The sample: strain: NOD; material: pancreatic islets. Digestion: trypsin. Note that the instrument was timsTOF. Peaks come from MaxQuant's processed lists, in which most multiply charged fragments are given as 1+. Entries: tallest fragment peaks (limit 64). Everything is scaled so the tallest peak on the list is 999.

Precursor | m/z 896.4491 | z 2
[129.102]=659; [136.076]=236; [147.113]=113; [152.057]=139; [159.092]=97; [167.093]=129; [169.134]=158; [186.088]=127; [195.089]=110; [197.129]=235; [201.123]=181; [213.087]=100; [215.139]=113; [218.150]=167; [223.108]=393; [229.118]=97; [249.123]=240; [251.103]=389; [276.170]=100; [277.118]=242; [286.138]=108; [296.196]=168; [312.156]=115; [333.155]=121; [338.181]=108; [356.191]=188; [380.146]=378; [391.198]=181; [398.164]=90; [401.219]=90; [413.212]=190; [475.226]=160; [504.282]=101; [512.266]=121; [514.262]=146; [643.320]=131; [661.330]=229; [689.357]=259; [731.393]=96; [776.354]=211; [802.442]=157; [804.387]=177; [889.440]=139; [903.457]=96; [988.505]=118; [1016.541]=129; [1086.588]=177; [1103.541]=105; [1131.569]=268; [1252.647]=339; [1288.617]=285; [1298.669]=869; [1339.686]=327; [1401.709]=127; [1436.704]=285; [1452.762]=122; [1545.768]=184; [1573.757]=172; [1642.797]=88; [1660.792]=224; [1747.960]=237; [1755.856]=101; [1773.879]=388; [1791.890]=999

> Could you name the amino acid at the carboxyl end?
Leucine or isoleucine [L/I].

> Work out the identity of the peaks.
201.12 is y2-H2O | 276.17 is b2 | 286.14 is int DLG | 338.18 is y3-H2O | 356.19 is y3 | 391.20 is b3 | 413.21 is y4 | 504.28 is b4 | 514.26 is y5 | 643.32 is y6-H2O | 661.33 is y6 | 689.36 is b6 | 776.35 is y7 | 804.39 is b7 | 889.44 is y8 | 903.46 is b8 | 988.51 is y9 | 1016.54 is b9 | 1103.54 is y10 | 1131.57 is b10 | 1288.62 is y12 | 1401.71 is y13 | 1436.70 is b13 | 1545.77 is a14 | 1573.76 is b14 | 1642.80 is b15-H2O | 1660.79 is b15 | 1791.89 is p

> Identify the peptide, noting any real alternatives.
{"KFDLGQDVIDFTGHSL": 0.99}

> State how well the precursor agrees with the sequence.
Calc. m/z 896.4492, error -0.1 ppm.

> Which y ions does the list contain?
y3, y4, y5, y6, y7, y8, y9, y10, y12 and y13.